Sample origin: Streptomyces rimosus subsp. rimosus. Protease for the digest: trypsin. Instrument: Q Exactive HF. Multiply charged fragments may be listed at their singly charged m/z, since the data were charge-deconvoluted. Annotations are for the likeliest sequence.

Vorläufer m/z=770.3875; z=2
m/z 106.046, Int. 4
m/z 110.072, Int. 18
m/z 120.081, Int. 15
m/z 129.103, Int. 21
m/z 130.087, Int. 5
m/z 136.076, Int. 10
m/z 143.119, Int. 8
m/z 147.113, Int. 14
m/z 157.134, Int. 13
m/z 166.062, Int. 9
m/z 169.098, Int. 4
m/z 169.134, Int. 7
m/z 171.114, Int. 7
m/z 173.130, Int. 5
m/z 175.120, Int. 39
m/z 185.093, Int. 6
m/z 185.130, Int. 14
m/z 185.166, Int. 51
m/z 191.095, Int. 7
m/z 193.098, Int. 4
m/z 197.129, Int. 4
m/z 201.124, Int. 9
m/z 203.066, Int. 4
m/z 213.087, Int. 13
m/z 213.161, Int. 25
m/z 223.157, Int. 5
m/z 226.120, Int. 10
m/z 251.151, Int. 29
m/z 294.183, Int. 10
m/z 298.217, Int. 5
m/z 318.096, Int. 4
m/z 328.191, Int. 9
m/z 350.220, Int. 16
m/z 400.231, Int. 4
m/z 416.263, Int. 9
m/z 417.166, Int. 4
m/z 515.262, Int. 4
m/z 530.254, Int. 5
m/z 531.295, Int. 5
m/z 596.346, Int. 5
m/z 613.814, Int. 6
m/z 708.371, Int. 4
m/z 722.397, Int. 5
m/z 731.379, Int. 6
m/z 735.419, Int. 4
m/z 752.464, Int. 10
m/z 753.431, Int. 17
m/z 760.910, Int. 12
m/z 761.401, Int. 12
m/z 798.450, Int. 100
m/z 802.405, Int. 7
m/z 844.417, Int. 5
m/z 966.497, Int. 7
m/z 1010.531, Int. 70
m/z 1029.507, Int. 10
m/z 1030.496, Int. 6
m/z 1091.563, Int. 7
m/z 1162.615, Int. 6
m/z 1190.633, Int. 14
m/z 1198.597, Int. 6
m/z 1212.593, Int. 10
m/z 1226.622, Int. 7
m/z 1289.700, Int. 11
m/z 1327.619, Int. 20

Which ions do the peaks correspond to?
- internal-AV-CO, 143.119
- internal-PA, 169.098
- internal-AV, 171.114
- y1, 175.120
- internal-DP-CO, 185.093
- a2, 185.166
- internal-DS, 203.066
- internal-DP, 213.087
- b2, 213.161
- internal-DSD, 318.096
- b3, 328.191
- y3, 416.263
- internal-VDSD, 417.166
- y4, 531.295
- y7, 798.450
- y9, 1010.531
- y11, 1212.593
- y12, 1327.619

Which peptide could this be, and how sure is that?
LVDSDPDPAVDQLR [0.99]

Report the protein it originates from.
Regulatory protein AfsR (afsR4, A0ABY3YZ93), residues 847 to 860.